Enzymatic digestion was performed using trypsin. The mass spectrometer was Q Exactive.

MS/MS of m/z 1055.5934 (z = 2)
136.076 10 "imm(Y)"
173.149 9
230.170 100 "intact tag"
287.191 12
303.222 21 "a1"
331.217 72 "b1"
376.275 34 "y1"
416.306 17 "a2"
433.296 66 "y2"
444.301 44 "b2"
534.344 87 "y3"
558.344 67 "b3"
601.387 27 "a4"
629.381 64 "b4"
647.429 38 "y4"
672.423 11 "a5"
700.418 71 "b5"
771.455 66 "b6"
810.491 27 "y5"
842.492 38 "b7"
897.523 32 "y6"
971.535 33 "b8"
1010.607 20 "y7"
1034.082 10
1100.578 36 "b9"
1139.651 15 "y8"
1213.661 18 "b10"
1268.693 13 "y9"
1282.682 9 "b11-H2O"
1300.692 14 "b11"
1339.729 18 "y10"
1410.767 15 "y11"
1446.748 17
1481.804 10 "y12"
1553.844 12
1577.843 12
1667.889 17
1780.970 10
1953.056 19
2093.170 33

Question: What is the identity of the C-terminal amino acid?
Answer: Lysine, i.e. K.

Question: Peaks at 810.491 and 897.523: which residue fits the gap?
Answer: The separation is 87.032, consistent with serine (S) at residue mass 87.032.

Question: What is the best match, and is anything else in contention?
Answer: [TMT6plex]-TINAAAAEELSYITGK[TMT6plex] (confident)

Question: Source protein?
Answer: N-acetylmuramidase (A0A6B5GED6), residues 604 to 619 (not unique: other genes encoding it, 13).

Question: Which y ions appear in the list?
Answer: y1, y2, y3, y4, y5, y6, y7, y8, y9, y10, y11 and y12.

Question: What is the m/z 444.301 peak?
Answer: Ion: b2. m/z: 444.301. Corresponds to the first 2 residues (TI), charge 1+.